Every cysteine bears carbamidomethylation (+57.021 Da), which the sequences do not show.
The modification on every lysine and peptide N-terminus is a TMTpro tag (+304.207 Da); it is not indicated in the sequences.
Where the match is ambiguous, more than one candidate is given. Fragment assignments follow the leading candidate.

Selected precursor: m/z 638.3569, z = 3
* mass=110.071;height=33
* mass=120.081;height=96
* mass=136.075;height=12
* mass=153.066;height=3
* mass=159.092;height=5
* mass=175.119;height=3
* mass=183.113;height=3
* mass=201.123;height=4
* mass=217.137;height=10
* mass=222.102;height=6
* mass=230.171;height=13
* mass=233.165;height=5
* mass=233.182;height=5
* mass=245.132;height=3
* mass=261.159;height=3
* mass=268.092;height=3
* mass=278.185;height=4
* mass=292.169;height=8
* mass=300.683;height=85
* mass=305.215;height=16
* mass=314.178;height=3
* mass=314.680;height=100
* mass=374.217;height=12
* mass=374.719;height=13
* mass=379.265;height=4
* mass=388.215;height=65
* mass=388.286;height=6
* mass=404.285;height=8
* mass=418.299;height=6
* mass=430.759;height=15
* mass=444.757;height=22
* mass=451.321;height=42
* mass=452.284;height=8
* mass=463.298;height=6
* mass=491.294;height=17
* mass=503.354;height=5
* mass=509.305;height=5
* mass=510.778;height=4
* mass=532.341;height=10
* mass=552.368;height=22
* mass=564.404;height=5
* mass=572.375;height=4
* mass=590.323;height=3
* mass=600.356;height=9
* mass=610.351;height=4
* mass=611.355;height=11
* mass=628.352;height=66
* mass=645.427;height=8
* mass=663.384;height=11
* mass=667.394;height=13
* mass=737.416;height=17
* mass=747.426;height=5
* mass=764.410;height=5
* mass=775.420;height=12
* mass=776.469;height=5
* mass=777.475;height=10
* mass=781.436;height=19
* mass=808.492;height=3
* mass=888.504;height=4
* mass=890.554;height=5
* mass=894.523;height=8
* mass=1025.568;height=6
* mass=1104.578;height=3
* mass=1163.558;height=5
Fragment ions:
mz,ion
451.321,y1
552.368,y2
667.394,y3
781.436,y4
894.523,y5
1025.568,y6
491.294,b1
628.352,b2
314.680,b2++
775.420,b3
388.215,b3++
888.504,b4
444.757,b4++
764.410,y4-NH3
463.298,a1
600.356,a2
747.426,a3
217.137,internal IM-CO
233.165,internal FI-CO
245.132,internal IM
261.159,internal FI
110.071,H immonium
120.081,F immonium
159.092,W immonium
305.215,whole tag
Possible peptides:
#1 WHFIMLNDTK (0.99)
Chemical formula: C77[13C]14H139N17[15N]4O21S
Theoretical neutral mass: 1912.0526 Da
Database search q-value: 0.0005
Taxon: Homo sapiens
Observed mass: 1912.049 Da
Residues the ladder does not order: none

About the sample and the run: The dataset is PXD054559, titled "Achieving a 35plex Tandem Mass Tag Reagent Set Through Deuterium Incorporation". The biological material was derived from Homo sapiens. Experimental condition: material: cells. Peptides were generated by digestion with trypsin. Fragmentation type: HCD.